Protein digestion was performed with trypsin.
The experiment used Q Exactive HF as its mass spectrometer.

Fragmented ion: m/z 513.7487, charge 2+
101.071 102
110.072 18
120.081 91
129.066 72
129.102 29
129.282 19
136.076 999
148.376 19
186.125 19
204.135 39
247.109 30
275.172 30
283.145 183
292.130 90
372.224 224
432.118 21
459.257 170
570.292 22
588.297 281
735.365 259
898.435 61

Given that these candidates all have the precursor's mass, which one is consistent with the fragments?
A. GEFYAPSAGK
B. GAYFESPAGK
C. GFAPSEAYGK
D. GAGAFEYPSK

B, that is, GAYFESPAGK.

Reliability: very strong, 99%
Annotated peaks: 204.135 = y2 +GK | 275.172 = y3 +A | 372.224 = y4 +P | 459.257 = y5 +S | 588.297 = y6 +E | 735.365 = y7 +F | 898.435 = y8 +Y | 129.066 = b2 +GA | 292.130 = b3 +Y | 129.102 = y1-H2O | 186.125 = y2-H2O | 570.292 = y6-H2O | 101.071 = a2 | 120.081 = imm(F) | 136.076 = imm(Y)